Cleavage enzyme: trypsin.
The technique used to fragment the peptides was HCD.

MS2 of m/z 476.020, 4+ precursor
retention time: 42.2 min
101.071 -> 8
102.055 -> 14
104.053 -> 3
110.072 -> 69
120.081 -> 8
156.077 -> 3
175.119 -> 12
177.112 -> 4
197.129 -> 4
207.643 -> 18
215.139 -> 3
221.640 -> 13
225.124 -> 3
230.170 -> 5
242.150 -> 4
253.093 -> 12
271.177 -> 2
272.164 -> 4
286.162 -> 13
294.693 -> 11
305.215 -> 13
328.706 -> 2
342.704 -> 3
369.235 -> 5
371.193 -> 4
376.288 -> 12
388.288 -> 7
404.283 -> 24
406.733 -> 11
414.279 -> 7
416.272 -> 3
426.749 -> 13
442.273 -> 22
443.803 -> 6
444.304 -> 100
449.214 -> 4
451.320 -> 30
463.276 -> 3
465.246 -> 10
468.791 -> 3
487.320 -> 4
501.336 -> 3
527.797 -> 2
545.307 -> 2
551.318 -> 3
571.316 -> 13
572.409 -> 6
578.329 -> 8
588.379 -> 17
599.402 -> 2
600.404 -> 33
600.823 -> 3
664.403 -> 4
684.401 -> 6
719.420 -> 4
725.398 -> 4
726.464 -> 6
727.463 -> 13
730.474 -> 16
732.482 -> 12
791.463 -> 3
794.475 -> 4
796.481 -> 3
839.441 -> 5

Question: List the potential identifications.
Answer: [TMTpro]-HELQLEQMHK[TMTpro]
Estimated confidence: 0.99

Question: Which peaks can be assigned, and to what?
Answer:
- H immonium, 110.07
- y1, 451.32
- b1, 442.27
- y2, 588.38
- E immonium, 102.06
- b2 2+, 286.16
- b2, 571.32
- whole tag, 305.22
- b1 2+, 221.64
- y2 2+, 294.69
- b4 2+, 406.73
- Q immonium, 101.07
- a1, 414.28
- b3, 684.40
- int(ELQ), 371.19
- y3, 719.42
- b3 2+, 342.70
- y7-NH3 2+, 600.82
- M immonium, 104.05
- b5 2+, 463.28
- b6 2+, 527.80
- y6 2+, 545.31

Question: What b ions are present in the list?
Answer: b1, b2, b3, b4, b5 and b6.